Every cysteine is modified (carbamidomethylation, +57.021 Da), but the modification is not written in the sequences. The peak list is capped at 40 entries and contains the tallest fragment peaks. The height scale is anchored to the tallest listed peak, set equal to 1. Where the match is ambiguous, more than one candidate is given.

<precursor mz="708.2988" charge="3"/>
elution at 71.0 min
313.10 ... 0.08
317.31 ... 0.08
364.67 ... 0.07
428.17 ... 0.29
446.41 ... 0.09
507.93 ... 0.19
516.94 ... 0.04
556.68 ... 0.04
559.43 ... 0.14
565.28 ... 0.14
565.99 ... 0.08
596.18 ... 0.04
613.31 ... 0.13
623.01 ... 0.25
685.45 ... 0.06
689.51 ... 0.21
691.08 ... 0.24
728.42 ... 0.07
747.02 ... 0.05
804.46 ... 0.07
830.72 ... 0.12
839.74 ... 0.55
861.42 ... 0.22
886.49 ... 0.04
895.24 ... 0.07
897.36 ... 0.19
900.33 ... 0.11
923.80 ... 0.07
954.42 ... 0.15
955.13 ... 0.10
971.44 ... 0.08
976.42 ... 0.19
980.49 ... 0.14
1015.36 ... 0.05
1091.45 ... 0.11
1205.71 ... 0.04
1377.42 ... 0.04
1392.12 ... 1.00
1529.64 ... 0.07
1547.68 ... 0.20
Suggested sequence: QSDDGKDGNDDN[Deamidated]GNMLEGLK (prob. 0.98)
Modified residues: deamidation on N12 | Elemental formula: C82H131N25O39S | Calculated monoisotopic mass: 2121.8757 Da | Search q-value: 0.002 | From protein: Spider silk-constituting element SpiCE-NMi1 (SpiCE-NMi1, A0A8X6WI55) | Protein positions: 645-664 | Species: Trichonephila clavipes | Precursor neutral mass: 2121.875 Da | Residues whose order the peaks leave open: Q1-S2, D4-K6, G8-D10, N14-M15, G18-K20
Annotated peaks: 317.31 (y3) | 446.41 (y4) | 559.43 (y5) | 804.46 (y7) | 861.42 (y8) | 976.42 (y9) | 1091.45 (y10) | 1377.42 (y13) | 689.51 (y13 2+) | 747.02 (y14 2+) | 897.36 (y17 2+) | 954.42 (y18 2+) | 516.94 (b10 2+) | 313.10 (b3-H2O) | 428.17 (b4-H2O) | 613.31 (b6-H2O) | 728.42 (b7-H2O) | 900.33 (b9-NH3) | 1015.36 (b10-NH3) | 507.93 (b10-H2O 2+) | 565.28 (b11-H2O 2+) | 623.01 (b12-H2O 2+) | 1547.68 (b15-NH3) | 839.74 (y16 2+ or b16 2+)

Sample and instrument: Sample origin: Trichonephila clavipes. Conditions of this sample: material: dragline silk. Digestion enzyme: trypsin. The measurements were made on LTQ Orbitrap. Expect fragment mass errors of up to 0.5 m/z.